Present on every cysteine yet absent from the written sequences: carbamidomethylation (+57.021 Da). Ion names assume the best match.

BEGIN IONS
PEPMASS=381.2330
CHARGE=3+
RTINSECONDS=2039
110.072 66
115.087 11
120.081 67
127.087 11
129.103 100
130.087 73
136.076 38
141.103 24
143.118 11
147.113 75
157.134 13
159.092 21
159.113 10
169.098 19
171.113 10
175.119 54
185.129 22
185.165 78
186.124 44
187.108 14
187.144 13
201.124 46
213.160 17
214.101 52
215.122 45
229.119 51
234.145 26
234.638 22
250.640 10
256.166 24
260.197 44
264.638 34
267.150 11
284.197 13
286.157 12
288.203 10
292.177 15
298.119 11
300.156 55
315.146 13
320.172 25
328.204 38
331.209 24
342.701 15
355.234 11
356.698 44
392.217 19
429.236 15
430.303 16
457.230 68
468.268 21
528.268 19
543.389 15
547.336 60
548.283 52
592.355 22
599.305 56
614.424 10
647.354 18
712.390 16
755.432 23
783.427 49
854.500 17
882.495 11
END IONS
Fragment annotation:
147.113  y1+
260.197  y2+
430.303  y4+
543.389  y5+
614.424  y6+
320.172  b2+
457.230  b3+
229.119  b3++
528.268  b4+
264.638  b4++
599.305  b5+
300.156  b5++
712.390  b6+
356.698  b6++
783.427  b7+
392.217  b7++
882.495  b8+
129.103  y1-H2O+
130.087  y1-NH3+
292.177  a2+
429.236  a3+
755.432  a7+
854.500  a8+
143.118  internal AV-CO
157.134  internal AL-CO
171.113  internal AV
185.129  internal AL
185.165  internal VL-CO
213.160  internal VL
256.166  internal AAL
284.197  internal LAV
355.234  internal ALAV
110.072  H immonium
136.076  Y immonium
Interpretation: RYHAALAVLK
Estimated probability: 0.99
Chemical formula: C53H88N16O12
Calculated mass: 1140.6768 Da
Precursor mass error: +0.4 ppm
Share of listed intensity explained: 59%
Bond coverage: 8 of 9
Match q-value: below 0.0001
Taxon: Homo sapiens
Measured neutral mass: 1140.677 Da

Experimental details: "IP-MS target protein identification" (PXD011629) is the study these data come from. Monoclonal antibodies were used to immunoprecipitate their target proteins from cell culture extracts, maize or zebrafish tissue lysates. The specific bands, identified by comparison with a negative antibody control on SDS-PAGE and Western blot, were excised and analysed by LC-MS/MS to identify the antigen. Conditions of this sample: material: SDS-PAGE gel band of immunoprecipitate; treatment: immunoprecipitation with monoclonal antibody; extract: antibody pull-down, in-gel digest. Enzyme used for proteolysis: trypsin. Fragmentation type: HCD.